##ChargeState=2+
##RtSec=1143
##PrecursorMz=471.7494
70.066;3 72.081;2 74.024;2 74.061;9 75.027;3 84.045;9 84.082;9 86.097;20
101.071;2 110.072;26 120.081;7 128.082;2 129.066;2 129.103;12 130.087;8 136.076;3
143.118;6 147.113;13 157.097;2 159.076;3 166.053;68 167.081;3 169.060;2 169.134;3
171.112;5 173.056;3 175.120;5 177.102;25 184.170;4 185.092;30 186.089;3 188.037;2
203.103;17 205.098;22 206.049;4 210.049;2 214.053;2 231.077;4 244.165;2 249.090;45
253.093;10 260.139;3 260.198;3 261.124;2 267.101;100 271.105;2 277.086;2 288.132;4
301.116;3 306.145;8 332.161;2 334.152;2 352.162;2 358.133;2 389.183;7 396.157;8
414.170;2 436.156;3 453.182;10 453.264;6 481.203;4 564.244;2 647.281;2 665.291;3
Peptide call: HDVETTLK
Certainty: very high
Modifications: none
Monoisotopic mass: 941.4818 Da
Share of listed intensity explained: 22%
Cleavages seen: 5 of 7
Source protein: Myosin-3 (myo-3, P12844)
Protein positions: 1087-1094
Protein's organism: Caenorhabditis elegans
Peak labels: 72.081: imm V, 74.061: imm T, 84.045: imm E-H2O, 84.082: imm K-NH3, 86.097: imm L/I, 110.072: imm H, 129.103: y1-H2O, 130.087: y1-NH3, 147.113: y1, 253.093: b2, 260.198: y2, 334.152: b3-H2O, 352.162: b3, 481.203: b4, 564.244: b5-H2O, 665.291: b6-H2O

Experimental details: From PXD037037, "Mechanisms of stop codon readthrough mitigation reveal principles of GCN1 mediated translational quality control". Species in the dataset: Caenorhabditis elegans and Homo sapiens. Proteolysis was carried out with trypsin. These are HCD spectra acquired on Q Exactive HF.